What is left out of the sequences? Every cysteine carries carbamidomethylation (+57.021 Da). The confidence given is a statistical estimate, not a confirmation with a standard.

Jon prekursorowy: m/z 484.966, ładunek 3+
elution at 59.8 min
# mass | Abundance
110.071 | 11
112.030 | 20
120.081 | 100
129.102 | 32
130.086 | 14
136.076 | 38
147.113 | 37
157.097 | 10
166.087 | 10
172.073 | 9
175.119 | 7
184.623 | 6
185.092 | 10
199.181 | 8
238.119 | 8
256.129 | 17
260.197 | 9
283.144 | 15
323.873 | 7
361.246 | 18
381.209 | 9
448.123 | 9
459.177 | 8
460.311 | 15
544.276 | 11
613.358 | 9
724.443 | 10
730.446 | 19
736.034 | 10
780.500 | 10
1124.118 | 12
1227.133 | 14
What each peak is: 147.11 -> y(1), 260.20 -> y(2), 361.25 -> y(3), 460.31 -> y(4), 730.45 -> y(7), 185.09 -> b(2), 256.13 -> b(3), 129.10 -> y(1)-H2O, 130.09 -> y(1)-NH3, 238.12 -> b(3)-H2O, 157.10 -> a(2)
Rank 1: SPAVLAAINGVVTIK
Probability correct: 99%
Other contenders: none
Mods: none
Share of listed intensity explained: 36%
Measured neutral mass: 1451.876 Da

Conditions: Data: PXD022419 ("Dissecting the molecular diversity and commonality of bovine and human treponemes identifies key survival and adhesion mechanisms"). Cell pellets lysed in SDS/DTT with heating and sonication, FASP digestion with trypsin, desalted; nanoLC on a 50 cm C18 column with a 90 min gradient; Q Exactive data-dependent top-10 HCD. Conditions of this sample: organism: Treponema pedis; material: cell pellet. Proteins were subjected to digestion with trypsin. The mass spectrometer was Q Exactive.